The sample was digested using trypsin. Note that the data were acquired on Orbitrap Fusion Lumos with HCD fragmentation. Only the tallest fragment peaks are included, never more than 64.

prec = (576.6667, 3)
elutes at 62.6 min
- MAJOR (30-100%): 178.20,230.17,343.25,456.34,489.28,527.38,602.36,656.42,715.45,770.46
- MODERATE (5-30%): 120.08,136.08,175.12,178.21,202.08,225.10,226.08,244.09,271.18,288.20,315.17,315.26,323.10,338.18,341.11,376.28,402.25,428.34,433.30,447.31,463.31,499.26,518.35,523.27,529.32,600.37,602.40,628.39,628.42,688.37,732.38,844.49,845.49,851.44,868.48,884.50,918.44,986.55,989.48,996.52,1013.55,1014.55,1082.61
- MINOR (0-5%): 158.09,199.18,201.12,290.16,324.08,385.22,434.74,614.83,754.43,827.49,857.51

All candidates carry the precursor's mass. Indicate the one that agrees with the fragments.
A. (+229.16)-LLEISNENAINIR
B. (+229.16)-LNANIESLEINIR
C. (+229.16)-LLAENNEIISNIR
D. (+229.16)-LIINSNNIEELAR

It's C: (+229.16)-LLAENNEIISNIR. Matches among the b and y ions: 5 for A, 6 for B, 14 for C and 4 for D.

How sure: high
Peak annotations: y1 175.12, y2 288.20, y3 402.25, y4 489.28, y5 602.36, y6 715.45, y7 844.49, b1 343.25, b2 456.34, b3 527.38, b4 656.42, b5 770.46, b6 884.50, b7 1013.55, y1-NH3 158.09, y2-NH3 271.18, y3-NH3 385.22, b7-NH3 996.52, a1 315.26, a2 428.34, a4 628.42, int IS 201.12, int SN 202.08, int EN-H2O 226.08, int EN 244.09, int ISN 315.17, cleaved tag 230.17, y7 iso1 845.49